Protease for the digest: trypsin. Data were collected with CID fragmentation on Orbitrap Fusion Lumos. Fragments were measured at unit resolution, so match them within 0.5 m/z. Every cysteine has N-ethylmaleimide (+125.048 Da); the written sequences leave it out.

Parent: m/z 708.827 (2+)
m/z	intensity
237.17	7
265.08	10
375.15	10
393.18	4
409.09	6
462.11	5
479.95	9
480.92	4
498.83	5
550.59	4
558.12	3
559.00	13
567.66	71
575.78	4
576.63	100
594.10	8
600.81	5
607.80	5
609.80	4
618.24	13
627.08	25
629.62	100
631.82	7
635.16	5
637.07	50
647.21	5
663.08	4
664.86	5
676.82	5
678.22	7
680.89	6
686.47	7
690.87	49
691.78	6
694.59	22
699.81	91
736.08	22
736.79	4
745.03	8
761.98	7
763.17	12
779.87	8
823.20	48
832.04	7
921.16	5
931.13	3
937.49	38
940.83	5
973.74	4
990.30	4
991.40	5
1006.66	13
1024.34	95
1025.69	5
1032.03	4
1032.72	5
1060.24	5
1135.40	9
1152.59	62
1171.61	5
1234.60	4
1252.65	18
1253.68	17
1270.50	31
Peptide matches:
#1 YTQSNSVCYVK - 99%
Molecular formula: C62H93N15O21S | Monoisotopic mass: 1415.6391 Da | Matched intensity: 59% | Backbone bonds with an ion: 9 of 10 | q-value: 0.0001 | Measured neutral mass: 1415.639 Da | Order taken from the database: Y9-V10
Assigned peaks: 409.09 y(3), 637.07 y(4), 736.08 y(5), 823.20 y(6), 937.49 y(7), 1024.34 y(8), 1152.59 y(9), 576.63 y(9)^2, 627.08 y(10)^2, 265.08 b(2), 393.18 b(3), 479.95 b(4), 594.10 b(5), 1270.50 b(10), 1135.40 y(9)-NH3, 618.24 y(10)-H2O^2, 375.15 b(3)-H2O, 462.11 b(4)-H2O, 663.08 b(6)-H2O, 763.17 b(7)-NH3, 990.30 b(8)-H2O, 991.40 b(8)-NH3, 237.17 a(2), 699.81 prec-H2O^2